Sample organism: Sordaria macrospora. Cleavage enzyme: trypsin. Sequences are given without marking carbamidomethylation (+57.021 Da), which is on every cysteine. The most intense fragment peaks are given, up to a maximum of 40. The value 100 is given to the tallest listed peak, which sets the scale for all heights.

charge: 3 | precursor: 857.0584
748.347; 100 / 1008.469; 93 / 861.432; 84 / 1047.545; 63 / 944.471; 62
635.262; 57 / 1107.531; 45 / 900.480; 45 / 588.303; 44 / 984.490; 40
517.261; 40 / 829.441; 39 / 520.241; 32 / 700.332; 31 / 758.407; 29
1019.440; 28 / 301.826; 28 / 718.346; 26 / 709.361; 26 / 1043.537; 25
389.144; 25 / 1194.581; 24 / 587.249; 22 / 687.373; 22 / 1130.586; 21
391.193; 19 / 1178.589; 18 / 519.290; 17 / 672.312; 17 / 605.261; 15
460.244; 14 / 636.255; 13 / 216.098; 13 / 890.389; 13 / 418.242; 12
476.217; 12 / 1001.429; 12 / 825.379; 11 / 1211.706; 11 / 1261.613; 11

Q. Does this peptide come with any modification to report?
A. Yes. Present: oxidation on M4 and oxidation on M15.

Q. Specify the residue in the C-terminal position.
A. That is arginine (R).

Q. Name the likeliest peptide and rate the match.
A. ELSM[+15.9949]QIGDELDSQVM[+15.9949]ILDESER, very high

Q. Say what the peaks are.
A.
mz,ion
391.19,y3+ +SER
520.24,y4+ +E
635.26,y5+ +D
748.35,y6+ +L
861.43,y7+ +I
1008.47,y8+ +M[+15.9949]
1107.53,y9+ +V
605.26,b5+
718.35,b6+ +I
890.39,b8+ +GD
1019.44,b9+ +E
944.47,y8-CH4SO+
1043.54,y9-CH4SO+
587.25,b5-H2O+
700.33,b6-H2O+
1001.43,b9-H2O+
216.10,SQ internal
476.22,LSM[+15.9949]Q internal
Another precursor seems to contribute: SDWM[+15.9949]MFAAAVAGPDTK, charge 2, m/z 857.38; its peaks: b3+ 389.14, y4+ 460.24, y5+ 517.26, y6+ 588.30, y7+ 687.37, y8+ 758.41, y9+ 829.44, y10+ 900.48, y11+ 1047.55, y12+ 1178.59